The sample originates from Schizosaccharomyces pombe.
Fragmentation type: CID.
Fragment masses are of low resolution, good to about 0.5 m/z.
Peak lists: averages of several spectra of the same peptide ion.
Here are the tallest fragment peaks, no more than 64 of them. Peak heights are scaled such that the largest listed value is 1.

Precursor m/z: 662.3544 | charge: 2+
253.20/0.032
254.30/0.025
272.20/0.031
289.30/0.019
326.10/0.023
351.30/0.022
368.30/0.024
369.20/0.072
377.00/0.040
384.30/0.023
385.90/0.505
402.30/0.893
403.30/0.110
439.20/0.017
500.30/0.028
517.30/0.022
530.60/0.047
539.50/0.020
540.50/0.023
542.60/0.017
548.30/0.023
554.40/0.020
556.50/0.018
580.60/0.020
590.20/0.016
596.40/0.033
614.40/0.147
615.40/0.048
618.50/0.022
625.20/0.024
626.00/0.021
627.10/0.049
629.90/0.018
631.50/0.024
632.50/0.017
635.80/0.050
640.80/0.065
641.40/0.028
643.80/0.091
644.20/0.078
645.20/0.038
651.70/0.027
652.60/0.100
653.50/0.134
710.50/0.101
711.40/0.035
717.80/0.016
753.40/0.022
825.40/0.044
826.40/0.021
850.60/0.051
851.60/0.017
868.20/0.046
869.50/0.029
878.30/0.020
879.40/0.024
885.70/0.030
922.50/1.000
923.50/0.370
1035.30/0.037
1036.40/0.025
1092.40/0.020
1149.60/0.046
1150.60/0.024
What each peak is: 272.20 -> y3-NH3, 289.30 -> y3, 326.10 -> b3, 384.30 -> y4-H2O, 385.90 -> y7²⁺, 402.30 -> y4, 403.30 -> y4 13C, 500.30 -> y5-NH3, 517.30 -> y5, 554.40 -> b5, 596.40 -> y6-H2O, 614.40 -> y6, 615.40 -> y6 13C, 653.50 -> precursor-H2O²⁺, 710.50 -> b6, 711.40 -> b6 13C, 753.40 -> y7-NH3, 922.50 -> b8, 923.50 -> b8 13C, 1149.60 -> b11, 1150.60 -> b11 13C
Candidate: Q(-17.03)ITIDRPDIGGR [high]
Modifications: cyclisation to pyroglutamate on Q1; Formula: C56H94N18O19; Monoisotopic mass: 1322.6943 Da; Share of listed intensity explained: 71%; Organism: Schizosaccharomyces pombe